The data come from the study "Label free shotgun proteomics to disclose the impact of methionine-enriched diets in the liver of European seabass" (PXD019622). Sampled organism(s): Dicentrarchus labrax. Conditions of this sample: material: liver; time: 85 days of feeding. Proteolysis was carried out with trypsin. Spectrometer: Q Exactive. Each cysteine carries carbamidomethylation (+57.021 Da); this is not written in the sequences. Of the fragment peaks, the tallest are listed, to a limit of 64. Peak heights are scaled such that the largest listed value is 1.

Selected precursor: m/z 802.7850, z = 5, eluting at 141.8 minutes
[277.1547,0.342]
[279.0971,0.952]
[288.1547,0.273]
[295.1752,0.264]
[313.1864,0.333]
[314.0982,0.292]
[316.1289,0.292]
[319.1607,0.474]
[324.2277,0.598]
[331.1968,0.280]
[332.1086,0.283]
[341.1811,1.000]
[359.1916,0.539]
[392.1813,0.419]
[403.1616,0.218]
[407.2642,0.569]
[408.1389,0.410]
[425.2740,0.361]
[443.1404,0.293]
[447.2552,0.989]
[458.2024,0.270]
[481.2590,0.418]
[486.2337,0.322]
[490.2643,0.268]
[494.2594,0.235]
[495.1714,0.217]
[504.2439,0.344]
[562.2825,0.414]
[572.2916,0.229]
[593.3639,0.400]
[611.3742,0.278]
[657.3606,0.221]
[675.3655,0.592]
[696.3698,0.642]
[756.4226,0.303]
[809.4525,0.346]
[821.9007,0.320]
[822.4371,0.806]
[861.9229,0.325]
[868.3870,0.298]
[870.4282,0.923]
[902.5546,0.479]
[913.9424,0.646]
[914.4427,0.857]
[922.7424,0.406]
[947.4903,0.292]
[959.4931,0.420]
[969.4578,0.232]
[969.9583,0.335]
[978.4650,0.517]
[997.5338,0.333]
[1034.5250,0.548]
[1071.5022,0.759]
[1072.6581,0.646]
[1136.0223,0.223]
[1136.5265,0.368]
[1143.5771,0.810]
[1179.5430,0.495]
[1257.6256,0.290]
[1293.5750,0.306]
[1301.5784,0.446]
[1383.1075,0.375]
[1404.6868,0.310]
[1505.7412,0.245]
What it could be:
#1 GTTVYPLLTSVLYDESEWESPHTFNPSHFLDKDGK, 99%
Modified residues: none
Molecular formula: C183H265N43O59
Mass error: -4.3 ppm
Matched intensity: 70%
Bond coverage: 20 of 34
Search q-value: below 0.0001
Neutral mass: 4008.889 Da
Ions assigned: {"internal LY": 277.1547, "internal YD": 279.0971, "internal TSV": 288.1547, "internal DES-H2O": 314.0982, "internal EW": 316.1289, "y3": 319.1607, "internal PLL": 324.2277, "a4": 331.1968, "internal DES": 332.1086, "b4-H2O": 341.1811, "b4": 359.1916, "internal LYD": 392.1813, "internal SEW": 403.1616, "internal YDE": 408.1389, "internal PLLT": 425.2740, "y4": 447.2552, "internal YDES": 495.1714, "b5-H2O": 504.2439, "y5": 562.2825, "y10 2+": 572.2916, "internal PLLTSV": 611.3742, "y6-H2O": 657.3606, "y6": 675.3655, "y14 2+": 821.9007, "y7": 822.4371, "y15 2+": 870.4282, "y16 2+": 913.9424, "y16 2+ isotope": 914.4427, "y8": 959.4931, "y17-H2O 2+": 969.4578, "y17-NH3 2+": 969.9583, "y17 2+": 978.4650, "y18 2+": 1071.5022, "y19 2+": 1136.0223, "y19 2+ isotope": 1136.5265, "y10": 1143.5771, "y20 2+": 1179.5430, "y11": 1257.6256, "y22 2+": 1301.5784, "y23 2+": 1383.1075, "y12": 1404.6868, "y13": 1505.7412}